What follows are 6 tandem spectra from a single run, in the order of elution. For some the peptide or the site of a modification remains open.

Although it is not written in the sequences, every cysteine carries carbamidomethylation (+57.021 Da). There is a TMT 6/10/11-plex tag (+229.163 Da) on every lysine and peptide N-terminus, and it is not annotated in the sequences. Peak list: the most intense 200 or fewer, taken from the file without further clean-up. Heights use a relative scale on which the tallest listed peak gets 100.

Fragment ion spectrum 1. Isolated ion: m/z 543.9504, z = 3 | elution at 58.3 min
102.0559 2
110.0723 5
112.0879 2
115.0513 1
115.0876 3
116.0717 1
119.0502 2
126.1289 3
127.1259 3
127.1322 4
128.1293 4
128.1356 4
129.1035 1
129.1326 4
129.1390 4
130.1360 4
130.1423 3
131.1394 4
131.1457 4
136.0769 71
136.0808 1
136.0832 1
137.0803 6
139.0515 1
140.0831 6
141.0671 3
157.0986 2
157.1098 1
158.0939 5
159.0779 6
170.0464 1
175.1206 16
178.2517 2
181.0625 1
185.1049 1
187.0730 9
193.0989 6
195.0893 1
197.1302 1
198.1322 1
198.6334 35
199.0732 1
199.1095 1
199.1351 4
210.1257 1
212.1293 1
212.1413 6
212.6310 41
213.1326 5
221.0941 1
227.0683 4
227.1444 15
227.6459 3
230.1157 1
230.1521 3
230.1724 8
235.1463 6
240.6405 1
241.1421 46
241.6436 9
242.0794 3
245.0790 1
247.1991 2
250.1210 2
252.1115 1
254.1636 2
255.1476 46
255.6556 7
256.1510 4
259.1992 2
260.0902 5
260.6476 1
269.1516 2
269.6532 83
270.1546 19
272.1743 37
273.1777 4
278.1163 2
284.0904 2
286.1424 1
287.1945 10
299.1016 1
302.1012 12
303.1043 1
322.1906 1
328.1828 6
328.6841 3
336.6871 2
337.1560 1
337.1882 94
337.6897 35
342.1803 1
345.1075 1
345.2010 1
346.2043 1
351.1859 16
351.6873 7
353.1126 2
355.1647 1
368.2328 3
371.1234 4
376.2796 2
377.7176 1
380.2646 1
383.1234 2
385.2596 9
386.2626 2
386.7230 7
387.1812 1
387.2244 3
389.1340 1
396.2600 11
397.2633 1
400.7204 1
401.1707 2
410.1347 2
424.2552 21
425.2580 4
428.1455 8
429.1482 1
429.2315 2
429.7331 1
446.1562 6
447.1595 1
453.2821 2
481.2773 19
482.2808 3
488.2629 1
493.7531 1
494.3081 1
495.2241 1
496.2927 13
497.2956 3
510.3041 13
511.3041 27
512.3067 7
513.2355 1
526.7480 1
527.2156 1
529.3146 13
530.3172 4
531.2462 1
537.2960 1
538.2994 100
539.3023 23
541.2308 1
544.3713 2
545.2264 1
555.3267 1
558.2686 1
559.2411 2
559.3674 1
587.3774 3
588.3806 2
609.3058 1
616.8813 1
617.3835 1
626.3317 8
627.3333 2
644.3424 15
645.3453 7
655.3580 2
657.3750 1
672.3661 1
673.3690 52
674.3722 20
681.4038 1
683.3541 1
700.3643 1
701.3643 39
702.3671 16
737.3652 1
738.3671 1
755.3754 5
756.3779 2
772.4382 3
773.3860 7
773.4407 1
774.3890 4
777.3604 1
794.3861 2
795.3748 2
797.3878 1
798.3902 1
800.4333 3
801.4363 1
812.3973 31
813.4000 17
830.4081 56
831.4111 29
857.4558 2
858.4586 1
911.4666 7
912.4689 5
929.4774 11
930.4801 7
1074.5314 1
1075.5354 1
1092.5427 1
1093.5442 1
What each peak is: no ion series assigned
Best candidate: no peptide assigned
Precursor neutral mass: 1628.829 Da

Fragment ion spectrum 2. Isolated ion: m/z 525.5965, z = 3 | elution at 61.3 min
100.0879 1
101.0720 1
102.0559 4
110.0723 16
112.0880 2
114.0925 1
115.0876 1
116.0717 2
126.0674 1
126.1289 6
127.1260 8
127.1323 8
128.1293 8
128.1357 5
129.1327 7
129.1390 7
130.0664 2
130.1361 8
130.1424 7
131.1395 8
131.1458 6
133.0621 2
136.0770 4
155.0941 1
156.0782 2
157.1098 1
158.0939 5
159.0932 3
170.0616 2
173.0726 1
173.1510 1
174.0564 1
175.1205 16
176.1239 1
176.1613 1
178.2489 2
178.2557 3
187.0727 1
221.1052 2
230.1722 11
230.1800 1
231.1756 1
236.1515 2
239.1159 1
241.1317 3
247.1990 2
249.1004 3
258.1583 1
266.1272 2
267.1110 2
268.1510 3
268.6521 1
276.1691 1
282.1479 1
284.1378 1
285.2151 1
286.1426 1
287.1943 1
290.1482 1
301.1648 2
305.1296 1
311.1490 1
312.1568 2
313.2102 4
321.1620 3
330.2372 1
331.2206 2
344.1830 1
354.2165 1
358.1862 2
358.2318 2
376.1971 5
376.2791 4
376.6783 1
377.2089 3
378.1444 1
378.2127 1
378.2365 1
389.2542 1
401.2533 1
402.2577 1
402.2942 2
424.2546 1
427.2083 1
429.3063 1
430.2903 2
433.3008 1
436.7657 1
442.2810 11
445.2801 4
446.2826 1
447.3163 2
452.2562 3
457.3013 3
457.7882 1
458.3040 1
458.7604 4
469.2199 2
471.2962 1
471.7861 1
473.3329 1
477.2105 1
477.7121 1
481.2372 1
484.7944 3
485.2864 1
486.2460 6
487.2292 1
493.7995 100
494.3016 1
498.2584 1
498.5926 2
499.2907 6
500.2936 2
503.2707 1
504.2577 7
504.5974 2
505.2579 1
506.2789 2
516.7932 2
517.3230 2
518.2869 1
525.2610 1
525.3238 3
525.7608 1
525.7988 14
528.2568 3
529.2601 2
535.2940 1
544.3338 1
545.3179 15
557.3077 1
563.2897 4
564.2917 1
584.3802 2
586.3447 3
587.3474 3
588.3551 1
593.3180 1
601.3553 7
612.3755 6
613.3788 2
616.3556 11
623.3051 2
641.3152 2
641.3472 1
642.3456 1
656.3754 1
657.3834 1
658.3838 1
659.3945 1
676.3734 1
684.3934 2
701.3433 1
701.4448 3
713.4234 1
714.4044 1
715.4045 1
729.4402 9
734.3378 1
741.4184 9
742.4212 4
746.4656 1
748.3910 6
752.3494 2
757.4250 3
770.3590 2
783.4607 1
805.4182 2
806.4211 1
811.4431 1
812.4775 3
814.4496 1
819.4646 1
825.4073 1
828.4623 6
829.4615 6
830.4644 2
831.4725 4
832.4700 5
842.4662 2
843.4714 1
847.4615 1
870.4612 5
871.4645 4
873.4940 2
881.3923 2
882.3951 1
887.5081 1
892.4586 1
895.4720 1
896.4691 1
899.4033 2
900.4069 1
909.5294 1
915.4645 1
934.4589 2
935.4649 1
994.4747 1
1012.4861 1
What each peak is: no ion series assigned
Best candidate: not identified
Precursor neutral mass: 1573.768 Da

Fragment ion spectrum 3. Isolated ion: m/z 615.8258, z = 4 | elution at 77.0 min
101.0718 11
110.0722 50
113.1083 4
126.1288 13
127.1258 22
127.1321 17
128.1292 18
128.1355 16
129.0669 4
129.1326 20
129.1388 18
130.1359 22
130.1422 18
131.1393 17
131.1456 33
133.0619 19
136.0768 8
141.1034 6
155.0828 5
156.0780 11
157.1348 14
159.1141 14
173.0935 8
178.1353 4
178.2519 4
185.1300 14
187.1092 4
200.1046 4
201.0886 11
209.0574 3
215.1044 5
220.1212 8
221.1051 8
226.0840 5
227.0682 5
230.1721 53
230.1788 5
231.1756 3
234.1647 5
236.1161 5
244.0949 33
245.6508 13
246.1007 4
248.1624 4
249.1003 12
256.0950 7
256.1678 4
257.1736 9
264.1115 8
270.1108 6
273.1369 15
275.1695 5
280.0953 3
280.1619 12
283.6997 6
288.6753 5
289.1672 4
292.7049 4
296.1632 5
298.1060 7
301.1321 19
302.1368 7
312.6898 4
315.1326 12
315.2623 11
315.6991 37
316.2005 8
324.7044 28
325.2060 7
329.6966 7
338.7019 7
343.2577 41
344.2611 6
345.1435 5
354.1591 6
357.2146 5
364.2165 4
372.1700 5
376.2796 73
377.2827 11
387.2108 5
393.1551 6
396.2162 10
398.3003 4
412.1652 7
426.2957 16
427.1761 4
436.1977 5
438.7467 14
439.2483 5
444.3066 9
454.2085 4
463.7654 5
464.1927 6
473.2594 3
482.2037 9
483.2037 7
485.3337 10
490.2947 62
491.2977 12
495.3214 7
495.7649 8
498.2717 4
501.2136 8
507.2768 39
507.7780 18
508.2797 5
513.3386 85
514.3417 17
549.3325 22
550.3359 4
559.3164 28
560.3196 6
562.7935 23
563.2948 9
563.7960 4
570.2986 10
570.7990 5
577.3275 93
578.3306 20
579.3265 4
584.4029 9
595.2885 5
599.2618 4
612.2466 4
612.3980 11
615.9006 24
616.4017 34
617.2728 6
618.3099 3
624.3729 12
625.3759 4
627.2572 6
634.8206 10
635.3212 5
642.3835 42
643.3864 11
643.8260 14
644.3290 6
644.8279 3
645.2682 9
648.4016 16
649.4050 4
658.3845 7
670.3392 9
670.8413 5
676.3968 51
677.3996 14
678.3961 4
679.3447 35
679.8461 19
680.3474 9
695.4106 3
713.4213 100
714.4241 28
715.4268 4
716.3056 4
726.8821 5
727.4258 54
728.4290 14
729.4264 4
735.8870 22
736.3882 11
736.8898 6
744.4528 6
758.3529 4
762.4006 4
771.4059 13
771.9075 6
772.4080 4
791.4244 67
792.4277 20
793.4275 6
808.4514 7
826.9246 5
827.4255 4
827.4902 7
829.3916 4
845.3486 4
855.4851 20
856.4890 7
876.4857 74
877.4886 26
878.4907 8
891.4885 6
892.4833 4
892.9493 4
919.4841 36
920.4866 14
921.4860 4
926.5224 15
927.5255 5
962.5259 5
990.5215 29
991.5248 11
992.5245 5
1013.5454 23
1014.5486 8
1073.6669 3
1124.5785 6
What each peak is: no ion series assigned
Best candidate: no confident match
Precursor neutral mass: 2459.274 Da

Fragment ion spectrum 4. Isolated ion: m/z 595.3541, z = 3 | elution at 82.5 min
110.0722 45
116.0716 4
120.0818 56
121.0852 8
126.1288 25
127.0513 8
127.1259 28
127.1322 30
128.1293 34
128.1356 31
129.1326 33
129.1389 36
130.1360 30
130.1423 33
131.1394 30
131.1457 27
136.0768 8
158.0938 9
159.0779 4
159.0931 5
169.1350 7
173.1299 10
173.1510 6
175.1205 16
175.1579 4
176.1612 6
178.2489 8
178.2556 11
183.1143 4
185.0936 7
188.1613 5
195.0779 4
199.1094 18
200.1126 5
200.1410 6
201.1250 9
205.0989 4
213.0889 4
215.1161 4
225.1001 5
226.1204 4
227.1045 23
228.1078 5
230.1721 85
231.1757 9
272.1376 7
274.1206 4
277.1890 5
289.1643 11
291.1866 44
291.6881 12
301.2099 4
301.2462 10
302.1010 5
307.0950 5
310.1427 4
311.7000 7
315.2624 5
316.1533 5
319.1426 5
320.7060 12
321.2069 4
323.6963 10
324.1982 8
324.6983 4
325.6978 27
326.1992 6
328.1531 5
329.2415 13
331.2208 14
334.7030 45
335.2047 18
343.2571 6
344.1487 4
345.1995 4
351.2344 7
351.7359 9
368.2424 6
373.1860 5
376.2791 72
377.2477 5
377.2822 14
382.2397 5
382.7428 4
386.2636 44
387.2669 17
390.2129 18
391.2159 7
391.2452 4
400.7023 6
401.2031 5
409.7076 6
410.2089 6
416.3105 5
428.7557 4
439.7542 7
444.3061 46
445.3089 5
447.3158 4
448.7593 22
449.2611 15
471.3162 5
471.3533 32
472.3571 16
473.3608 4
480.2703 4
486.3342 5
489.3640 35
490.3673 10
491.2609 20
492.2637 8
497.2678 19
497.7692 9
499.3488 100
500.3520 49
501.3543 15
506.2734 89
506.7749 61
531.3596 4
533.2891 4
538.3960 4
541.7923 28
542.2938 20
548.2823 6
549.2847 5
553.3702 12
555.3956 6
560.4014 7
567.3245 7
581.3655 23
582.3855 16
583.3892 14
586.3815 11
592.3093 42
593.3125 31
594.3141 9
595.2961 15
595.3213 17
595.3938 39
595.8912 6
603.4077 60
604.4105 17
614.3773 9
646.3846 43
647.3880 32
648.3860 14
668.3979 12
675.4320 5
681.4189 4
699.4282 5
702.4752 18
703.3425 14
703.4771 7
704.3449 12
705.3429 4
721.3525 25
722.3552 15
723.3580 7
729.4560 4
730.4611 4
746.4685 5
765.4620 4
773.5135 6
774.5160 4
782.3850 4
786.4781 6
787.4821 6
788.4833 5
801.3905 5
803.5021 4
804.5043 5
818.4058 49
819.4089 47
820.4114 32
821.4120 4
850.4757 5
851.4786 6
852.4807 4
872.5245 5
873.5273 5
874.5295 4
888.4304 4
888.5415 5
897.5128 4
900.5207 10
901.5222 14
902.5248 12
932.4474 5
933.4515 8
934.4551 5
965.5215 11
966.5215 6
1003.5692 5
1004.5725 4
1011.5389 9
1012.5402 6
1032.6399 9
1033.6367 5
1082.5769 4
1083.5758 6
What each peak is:
376.2791	y1
489.3640	y2
603.4077	y3
702.4752	y4
773.5135	y5
888.5415	y6
1003.5692	y7
331.2208	b1
444.3061	b2
581.3655	b3
291.1866	b3^2
668.3979	b4
334.7030	b4^2
391.2452	b5^2
448.7593	b6^2
1011.5389	b7
506.2734	b7^2
1082.5769	b8
541.7923	b8^2
471.3533	y2-H2O
586.3815	y3-NH3
325.6978	b4-H2O^2
382.2397	b5-H2O^2
439.7542	b6-H2O^2
497.2678	b7-H2O^2
416.3105	a2
553.3702	a3
302.1010	int. DDA
316.1533	int. SLD
344.1487	int. LDD
110.0722	immonium H
230.1721	cleaved tag
126.1288	reporter
127.1259	reporter
127.1322	reporter
128.1293	reporter
128.1356	reporter
129.1326	reporter
129.1389	reporter
130.1360	reporter
130.1423	reporter
131.1394	reporter
131.1457	reporter
231.1757	cleaved tag 13C
291.6881	b3^2 13C
326.1992	b4-H2O^2 13C
335.2047	b4^2 13C
377.2822	y1 13C
382.7428	b5-H2O^2 13C
445.3089	b2 13C
449.2611	b6^2 13C
472.3571	y2-H2O 13C
473.3608	y2-H2O 13C2
490.3673	y2 13C
497.7692	b7-H2O^2 13C
506.7749	b7^2 13C
542.2938	b8^2 13C
604.4105	y3 13C
703.4771	y4 13C
774.5160	y5 13C
1004.5725	y7 13C
1012.5402	b7 13C
1083.5758	b8 13C
Best candidate: TLHSLDDAVNIK
Assignment confidence: confident, 99%
Other possibilities: none
Bond coverage: 11 of 11; Taxon: Desulfitobacterium hafniense; Precursor neutral mass: 1783.040 Da; Order not fixed by the main ion series: none

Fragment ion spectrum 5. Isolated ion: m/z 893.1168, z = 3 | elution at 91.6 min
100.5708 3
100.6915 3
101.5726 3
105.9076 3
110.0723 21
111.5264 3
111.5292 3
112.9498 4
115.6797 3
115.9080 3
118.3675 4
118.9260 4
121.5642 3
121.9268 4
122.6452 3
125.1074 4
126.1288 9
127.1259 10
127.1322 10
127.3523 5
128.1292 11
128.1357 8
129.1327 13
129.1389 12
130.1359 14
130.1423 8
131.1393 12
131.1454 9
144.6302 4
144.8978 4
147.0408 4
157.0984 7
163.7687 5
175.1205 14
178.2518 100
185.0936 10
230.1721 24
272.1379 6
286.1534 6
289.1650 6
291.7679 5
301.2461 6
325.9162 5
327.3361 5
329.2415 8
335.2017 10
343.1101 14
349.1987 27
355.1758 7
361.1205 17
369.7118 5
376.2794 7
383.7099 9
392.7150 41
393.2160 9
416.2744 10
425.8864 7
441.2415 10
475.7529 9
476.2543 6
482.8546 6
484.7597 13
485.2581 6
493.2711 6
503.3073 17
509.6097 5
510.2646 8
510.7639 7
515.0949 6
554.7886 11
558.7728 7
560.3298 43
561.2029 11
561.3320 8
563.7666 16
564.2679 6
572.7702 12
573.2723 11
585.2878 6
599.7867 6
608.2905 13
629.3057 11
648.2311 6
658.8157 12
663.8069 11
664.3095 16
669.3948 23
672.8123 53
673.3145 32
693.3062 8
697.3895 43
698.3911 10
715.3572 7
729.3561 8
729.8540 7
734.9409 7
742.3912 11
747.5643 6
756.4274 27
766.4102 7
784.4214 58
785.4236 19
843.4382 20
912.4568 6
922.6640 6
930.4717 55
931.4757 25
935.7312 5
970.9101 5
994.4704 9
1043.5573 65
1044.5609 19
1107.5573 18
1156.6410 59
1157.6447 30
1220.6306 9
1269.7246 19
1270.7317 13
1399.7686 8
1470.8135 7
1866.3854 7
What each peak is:
175.1205	y1
289.1650	y2
693.3062	y5
994.4704	y8
1107.5573	y9
1220.6306	y10
329.2415	b1
416.2744	b2
503.3073	b3
560.3298	b4
697.3895	b5
349.1987	b5^2
784.4214	b6
392.7150	b6^2
572.7702	b9^2
608.2905	b10^2
672.8123	b11^2
729.3561	b12^2
272.1379	y2-NH3
629.3057	y5-CH4SO
742.3912	y6-CH4SO
843.4382	y7-CH4SO
930.4717	y8-CH4SO
1043.5573	y9-CH4SO
1156.6410	y10-CH4SO
1269.7246	y11-CH4SO
766.4102	b6-H2O
383.7099	b6-H2O^2
563.7666	b9-H2O^2
663.8069	b11-H2O^2
301.2461	a1
669.3948	a5
756.4274	a6
343.1101	int. P(ox)SC-H2O
361.1205	int. P(ox)SC
561.2029	int. P(ox)SCAE
110.0723	immonium H
230.1721	cleaved tag
126.1288	reporter
127.1259	reporter
127.1322	reporter
128.1292	reporter
128.1357	reporter
129.1327	reporter
129.1389	reporter
130.1359	reporter
130.1423	reporter
131.1393	reporter
131.1454	reporter
393.2160	b6^2 13C
561.3320	b4 13C
564.2679	b9-H2O^2 13C
573.2723	b9^2 13C
664.3095	b11-H2O^2 13C
673.3145	b11^2 13C
698.3911	b5 13C
729.8540	b12^2 13C
785.4236	b6 13C
931.4757	y8-CH4SO 13C
1044.5609	y9-CH4SO 13C
1157.6447	y10-CH4SO 13C
1270.7317	y11-CH4SO 13C
Best candidate: VSSGHSP(ox)SCAEILLSTIQEM(ox)NR
Assignment confidence: tentative, 55%
Other possibilities: another sequence or form (tentative, 45%)
Precursor neutral mass: 2676.329 Da

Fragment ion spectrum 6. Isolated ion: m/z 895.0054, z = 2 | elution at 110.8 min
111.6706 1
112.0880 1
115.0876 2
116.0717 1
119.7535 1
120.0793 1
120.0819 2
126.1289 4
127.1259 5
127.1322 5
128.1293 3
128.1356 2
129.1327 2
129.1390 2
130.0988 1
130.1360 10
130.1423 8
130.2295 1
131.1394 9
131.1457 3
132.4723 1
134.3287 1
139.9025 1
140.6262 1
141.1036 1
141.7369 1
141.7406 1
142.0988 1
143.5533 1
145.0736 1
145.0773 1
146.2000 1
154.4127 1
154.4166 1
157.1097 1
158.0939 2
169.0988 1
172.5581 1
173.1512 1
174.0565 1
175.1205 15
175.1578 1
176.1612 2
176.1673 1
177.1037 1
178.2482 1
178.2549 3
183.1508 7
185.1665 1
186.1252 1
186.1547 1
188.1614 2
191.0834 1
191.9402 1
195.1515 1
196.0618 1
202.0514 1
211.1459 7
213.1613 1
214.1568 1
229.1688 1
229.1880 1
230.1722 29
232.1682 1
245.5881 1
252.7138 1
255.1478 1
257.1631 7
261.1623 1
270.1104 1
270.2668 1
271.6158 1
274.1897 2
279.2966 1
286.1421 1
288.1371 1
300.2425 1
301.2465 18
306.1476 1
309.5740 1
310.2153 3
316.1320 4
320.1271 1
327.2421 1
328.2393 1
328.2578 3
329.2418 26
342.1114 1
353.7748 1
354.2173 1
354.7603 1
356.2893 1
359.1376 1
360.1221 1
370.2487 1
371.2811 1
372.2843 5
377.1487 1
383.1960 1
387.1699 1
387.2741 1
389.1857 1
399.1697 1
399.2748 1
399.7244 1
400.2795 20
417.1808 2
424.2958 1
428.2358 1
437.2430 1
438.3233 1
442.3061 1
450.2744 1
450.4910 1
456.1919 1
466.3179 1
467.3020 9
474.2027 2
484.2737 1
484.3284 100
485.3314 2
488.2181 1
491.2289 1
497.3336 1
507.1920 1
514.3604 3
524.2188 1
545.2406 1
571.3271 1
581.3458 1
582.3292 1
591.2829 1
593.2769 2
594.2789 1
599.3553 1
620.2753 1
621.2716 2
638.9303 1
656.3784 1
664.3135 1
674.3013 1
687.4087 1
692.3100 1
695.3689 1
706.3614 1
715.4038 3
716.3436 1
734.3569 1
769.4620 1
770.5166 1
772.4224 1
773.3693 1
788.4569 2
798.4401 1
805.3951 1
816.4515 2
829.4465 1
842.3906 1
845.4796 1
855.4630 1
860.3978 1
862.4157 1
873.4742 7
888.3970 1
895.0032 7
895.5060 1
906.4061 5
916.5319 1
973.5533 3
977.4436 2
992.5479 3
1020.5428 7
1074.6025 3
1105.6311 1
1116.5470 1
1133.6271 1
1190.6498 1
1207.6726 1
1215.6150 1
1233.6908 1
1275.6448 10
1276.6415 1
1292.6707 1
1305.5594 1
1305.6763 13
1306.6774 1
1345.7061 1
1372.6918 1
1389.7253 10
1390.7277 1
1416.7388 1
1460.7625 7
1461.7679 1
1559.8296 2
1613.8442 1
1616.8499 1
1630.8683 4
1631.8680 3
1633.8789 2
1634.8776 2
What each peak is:
175.1205	y1
274.1897	y2
387.2741	y3
484.3284	y4
599.3553	y5
656.3784	y6
769.4620	y7
916.5319	y8
973.5533	y9
1074.6025	y10
1292.6707	y11
1389.7253	y12
695.3689	y12^2
1460.7625	y13
329.2418	b1
400.2795	b2
497.3336	b3
715.4038	b4
816.4515	b5
873.4742	b6
1020.5428	b7
1133.6271	b8
1190.6498	b9
1305.6763	b10
157.1097	y1-H2O
158.0939	y1-NH3
257.1631	y2-NH3
370.2487	y3-NH3
466.3179	y4-H2O
467.3020	y4-NH3
581.3458	y5-H2O
582.3292	y5-NH3
1275.6448	y11-NH3
1372.6918	y12-NH3
798.4401	b5-H2O
855.4630	b6-H2O
301.2465	a1
372.2843	a2
687.4087	a4
788.4569	a5
845.4796	a6
992.5479	a7
1105.6311	a8
895.0032	parent^2
141.1036	int. AP-CO
169.0988	int. AP
183.1508	int. PI-CO
185.1665	int. IV-CO
211.1459	int. PI
213.1613	int. IV
261.1623	int. FL
270.1104	int. GDP
286.1421	int. LGD
288.1371	int. PW(diox)-CO
306.1476	int. TGF
310.2153	int. PIV
316.1320	int. PW(diox)
320.1271	int. W(diox)T
359.1376	int. W(diox)TG-H2O
377.1487	int. W(diox)TG
383.1960	int. LGDP
387.1699	int. APW(diox)
399.1697	int. PW(diox)T-H2O
417.1808	int. PW(diox)T
474.2027	int. PW(diox)TG
488.2181	int. APW(diox)T
524.2188	int. W(diox)TGF
621.2716	int. PW(diox)TGF
734.3569	int. PW(diox)TGFL
112.0880	immonium R-NH3
120.0819	immonium F
230.1722	cleaved tag
126.1289	reporter
127.1259	reporter
127.1322	reporter
128.1293	reporter
128.1356	reporter
129.1327	reporter
129.1390	reporter
130.1360	reporter
130.1423	reporter
131.1394	reporter
131.1457	reporter
485.3314	y4 13C
895.5060	parent^2 13C
1276.6415	y11-NH3 13C
1306.6774	b10 13C
1390.7277	y12 13C
1461.7679	y13 13C
Best candidate: VAPW(diox)TGFLGDPIVR
Assignment confidence: fairly confident, 90%
Other possibilities: none
Bond coverage: 13 of 13; Taxon: Desulfitobacterium hafniense; Precursor neutral mass: 1787.996 Da; Order not fixed by the main ion series: none

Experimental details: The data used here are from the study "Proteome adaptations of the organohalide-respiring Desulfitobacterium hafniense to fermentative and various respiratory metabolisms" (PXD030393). The specimen is from Desulfitobacterium hafniense DCB-2. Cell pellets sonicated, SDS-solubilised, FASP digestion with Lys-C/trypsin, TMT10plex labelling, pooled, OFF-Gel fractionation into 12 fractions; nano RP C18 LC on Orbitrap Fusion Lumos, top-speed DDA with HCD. Recorded for this sample: strain: DCB-2; material: cells; extract: OFF-Gel peptide fraction; fraction: 05. Protein digestion was performed with trypsin. Instrument: Orbitrap Fusion Lumos (fragmentation by HCD).